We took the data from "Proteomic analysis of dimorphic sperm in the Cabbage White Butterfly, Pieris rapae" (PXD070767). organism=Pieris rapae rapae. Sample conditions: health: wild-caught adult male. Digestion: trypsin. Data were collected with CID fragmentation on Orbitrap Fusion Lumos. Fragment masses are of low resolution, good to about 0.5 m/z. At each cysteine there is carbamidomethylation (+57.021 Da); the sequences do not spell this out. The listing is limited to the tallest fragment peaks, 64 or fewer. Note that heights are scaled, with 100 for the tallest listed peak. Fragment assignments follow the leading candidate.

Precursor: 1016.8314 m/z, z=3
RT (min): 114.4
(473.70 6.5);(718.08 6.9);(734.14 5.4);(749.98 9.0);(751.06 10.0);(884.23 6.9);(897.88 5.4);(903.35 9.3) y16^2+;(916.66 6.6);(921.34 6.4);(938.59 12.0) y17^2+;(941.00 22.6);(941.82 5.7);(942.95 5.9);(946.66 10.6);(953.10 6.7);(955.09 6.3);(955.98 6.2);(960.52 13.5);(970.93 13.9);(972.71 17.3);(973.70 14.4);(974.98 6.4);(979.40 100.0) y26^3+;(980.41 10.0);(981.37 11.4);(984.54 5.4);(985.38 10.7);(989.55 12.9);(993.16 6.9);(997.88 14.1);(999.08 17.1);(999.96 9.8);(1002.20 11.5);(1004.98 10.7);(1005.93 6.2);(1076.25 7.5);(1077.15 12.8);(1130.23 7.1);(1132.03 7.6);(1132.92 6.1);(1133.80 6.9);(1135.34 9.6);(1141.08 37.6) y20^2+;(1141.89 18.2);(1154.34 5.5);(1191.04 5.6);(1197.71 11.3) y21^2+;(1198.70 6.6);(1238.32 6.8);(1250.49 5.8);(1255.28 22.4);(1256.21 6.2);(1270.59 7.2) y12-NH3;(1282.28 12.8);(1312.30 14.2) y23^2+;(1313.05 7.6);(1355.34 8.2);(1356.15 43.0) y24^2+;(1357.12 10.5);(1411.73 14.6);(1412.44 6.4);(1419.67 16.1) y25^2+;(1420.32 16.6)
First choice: LPQSDNIEEFAEQLFAGVDLVTADDRR
Conf.: highly likely, 90%
Other possibilities: nothing close
PTMs: none | Precursor mass error: -3.7 ppm | Intensity explained: 32% | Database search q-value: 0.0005 | Protein match: Fatty acid synthase (PIBRA_LOCUS5746, A0A9P0TIK1) | Position in protein: 29-55 | Neutral mass: 3047.472 Da | Residues whose order the peaks leave open: D5-N6, E8-F10, E12-R27